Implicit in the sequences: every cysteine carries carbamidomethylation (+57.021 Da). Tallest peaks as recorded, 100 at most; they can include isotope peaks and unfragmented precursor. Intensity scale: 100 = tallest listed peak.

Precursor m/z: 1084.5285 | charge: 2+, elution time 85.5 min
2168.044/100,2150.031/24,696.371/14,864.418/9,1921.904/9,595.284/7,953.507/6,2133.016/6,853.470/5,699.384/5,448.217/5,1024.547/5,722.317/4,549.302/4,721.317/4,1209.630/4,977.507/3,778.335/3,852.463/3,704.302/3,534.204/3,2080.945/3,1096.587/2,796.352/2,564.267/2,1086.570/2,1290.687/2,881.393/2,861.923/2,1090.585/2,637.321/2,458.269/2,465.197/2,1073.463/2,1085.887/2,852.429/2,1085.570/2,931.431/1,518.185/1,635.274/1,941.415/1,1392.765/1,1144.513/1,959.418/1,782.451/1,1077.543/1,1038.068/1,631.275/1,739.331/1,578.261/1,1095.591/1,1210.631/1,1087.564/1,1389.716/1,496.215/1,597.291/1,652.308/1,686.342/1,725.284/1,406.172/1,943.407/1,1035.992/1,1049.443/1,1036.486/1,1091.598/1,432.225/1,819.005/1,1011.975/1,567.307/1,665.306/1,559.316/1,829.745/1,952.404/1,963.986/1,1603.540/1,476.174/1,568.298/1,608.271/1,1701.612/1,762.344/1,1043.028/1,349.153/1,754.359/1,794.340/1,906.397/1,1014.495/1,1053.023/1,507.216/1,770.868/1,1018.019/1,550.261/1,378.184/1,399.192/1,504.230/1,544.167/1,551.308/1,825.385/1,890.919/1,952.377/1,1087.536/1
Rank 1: VFSNFGSGYNAATGVFTAMVK (confidence 99%)
Molecular formula: C99H146N24O29S
Monoisotopic mass: 2167.0408 Da
Bond coverage: 13 of 20
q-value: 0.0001
Source protein: C1q domain-containing protein (A0A8L0DQ54)
Precursor neutral mass: 2167.042 Da
Fragment assignments:
m/z 549.302: y5
m/z 696.371: y6
m/z 852.463: y8
m/z 953.507: y9
m/z 1024.547: y10
m/z 1095.591: y11
m/z 1209.630: y12
m/z 1921.904: y19
m/z 448.217: b4
m/z 595.284: b5
m/z 652.308: b6
m/z 739.331: b7
m/z 796.352: b8
m/z 959.418: b9
m/z 1073.463: b10
m/z 1144.513: b11
m/z 578.261: b5-NH3
m/z 635.274: b6-NH3
m/z 721.317: b7-H2O
m/z 722.317: b7-NH3
m/z 778.335: b8-H2O
m/z 941.415: b9-H2O
m/z 931.431: a9
m/z 2168.044: parent
m/z 406.172: internal SNFG
m/z 496.215: internal FSNF
m/z 1210.631: y12 13C

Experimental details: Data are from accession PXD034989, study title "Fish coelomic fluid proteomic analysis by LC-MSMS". The protease here was trypsin. Measured on timsTOF Pro.